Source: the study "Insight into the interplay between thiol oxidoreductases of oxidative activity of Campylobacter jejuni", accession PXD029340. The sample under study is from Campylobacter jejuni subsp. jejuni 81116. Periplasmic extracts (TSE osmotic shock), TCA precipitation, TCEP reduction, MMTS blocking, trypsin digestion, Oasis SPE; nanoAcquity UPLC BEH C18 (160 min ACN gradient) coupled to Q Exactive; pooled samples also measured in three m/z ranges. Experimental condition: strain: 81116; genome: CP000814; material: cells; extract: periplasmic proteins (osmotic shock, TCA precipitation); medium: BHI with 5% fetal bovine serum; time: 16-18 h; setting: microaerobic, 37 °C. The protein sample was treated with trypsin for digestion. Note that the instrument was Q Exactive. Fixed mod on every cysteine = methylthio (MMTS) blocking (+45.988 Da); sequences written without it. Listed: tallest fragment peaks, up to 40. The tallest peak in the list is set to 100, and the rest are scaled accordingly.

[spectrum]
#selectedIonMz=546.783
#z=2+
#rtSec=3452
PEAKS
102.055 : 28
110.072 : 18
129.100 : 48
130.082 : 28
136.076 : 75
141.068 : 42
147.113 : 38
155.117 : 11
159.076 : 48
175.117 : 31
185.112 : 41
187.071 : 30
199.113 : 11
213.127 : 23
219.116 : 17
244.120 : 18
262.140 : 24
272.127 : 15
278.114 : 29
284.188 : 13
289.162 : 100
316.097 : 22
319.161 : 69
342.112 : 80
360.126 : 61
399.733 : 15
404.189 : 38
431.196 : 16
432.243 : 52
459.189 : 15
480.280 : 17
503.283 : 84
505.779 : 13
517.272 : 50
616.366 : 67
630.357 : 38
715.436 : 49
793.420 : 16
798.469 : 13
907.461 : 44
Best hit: ETM[Oxidation]VIALGDK - 0.99
PTMs: oxidation on M3
Elemental formula: C46H81N11O17S
Matched intensity: 35%
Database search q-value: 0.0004
Neutral mass: 1091.551 Da
Fragment assignments:
503.283: y5
319.161: y3
616.366: y6
360.126: b3-H2O
432.243: y4
715.436: y7
147.113: y1
102.055: a1
262.140: y2
459.189: b4-H2O
798.469: y8-CH4SO